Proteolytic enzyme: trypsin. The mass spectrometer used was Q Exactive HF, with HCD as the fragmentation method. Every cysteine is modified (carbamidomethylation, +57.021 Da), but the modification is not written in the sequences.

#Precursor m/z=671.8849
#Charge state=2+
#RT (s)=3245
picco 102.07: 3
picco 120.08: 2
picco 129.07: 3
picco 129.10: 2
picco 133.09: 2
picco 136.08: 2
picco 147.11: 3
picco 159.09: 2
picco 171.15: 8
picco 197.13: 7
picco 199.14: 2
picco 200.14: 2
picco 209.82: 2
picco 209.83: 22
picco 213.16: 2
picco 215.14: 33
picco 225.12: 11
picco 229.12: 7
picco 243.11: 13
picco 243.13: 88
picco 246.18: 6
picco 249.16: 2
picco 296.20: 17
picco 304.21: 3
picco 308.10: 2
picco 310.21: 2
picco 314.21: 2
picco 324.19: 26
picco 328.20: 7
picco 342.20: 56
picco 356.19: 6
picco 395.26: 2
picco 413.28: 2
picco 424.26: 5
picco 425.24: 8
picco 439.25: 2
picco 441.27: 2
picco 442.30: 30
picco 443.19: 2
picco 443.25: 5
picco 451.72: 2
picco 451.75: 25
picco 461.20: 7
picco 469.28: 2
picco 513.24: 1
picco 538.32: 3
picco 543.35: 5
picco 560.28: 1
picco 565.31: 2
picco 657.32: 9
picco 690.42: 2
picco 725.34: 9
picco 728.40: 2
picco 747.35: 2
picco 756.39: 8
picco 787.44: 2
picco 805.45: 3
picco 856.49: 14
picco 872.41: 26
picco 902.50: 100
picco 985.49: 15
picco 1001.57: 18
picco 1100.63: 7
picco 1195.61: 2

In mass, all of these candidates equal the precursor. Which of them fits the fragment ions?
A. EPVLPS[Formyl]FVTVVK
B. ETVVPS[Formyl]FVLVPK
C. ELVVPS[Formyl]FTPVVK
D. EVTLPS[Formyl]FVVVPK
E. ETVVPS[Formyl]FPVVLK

Answer: C
A count of matched b and y ions gives 3 for A, 1 for B, 14 for C, 4 for D and 1 for E.

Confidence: 0.90
Identified fragments: 120.08 (Imm-F) | 129.10 (y1-H2O) | 147.11 (y1) | 171.15 (internal VV-CO) | 197.13 (internal VP) | 199.14 (internal VV) | 213.16 (internal LV) | 215.14 (a2) | 225.12 (b2-H2O) | 243.13 (b2) | 246.18 (y2) | 296.20 (internal VVP) | 314.21 (a3) | 324.19 (b3-H2O) | 342.20 (b3) | 413.28 (a4) | 441.27 (b4) | 442.30 (y4) | 451.75 (y8++) | 461.20 (internal PS[Formyl]FT) | 538.32 (b5) | 543.35 (y5) | 657.32 (internal PS[Formyl]FTPV) | 690.42 (y6) | 787.44 (y7-H2O) | 805.45 (y7) | 902.50 (y8) | 1001.57 (y9) | 1100.63 (y10)